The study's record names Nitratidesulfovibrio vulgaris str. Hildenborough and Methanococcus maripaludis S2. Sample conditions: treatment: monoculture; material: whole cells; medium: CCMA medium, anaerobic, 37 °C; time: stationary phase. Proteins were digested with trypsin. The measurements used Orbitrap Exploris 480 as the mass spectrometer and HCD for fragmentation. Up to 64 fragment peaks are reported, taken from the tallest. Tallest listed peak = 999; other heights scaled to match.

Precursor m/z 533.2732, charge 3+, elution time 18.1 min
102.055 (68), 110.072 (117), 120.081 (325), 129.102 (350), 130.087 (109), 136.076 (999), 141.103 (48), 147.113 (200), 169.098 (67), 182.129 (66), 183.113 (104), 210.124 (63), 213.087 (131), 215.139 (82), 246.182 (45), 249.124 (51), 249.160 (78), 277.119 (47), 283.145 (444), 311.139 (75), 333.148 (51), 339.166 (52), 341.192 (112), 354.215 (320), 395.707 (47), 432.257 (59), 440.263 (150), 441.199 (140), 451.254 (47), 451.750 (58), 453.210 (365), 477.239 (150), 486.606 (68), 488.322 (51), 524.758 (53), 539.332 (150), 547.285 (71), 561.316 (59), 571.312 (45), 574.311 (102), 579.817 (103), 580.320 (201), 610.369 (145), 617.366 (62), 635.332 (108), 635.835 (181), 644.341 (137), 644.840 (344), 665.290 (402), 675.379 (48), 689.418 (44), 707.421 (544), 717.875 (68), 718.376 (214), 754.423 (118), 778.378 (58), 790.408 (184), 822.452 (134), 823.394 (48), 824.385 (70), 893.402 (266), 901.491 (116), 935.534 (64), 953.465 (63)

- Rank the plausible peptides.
  YFEGTVFHEKNVK, very high, 99%

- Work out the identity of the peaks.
  immonium E at 102.055; immonium H at 110.072; immonium F at 120.081; y1-H2O at 129.102; y1-NH3 at 130.087; immonium Y at 136.076; y1 at 147.113; y2 at 246.182; a2 at 283.145; b2 at 311.139; y7^2 at 451.254; y4 at 488.322; y10^2 at 579.817; y5 at 617.366; y11-H2O^2 at 635.332; y11^2 at 644.341; y12^2 at 717.875; y6 at 754.423; y7 at 901.491

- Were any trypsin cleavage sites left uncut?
  Cleavage did not occur after K10; the total is 1.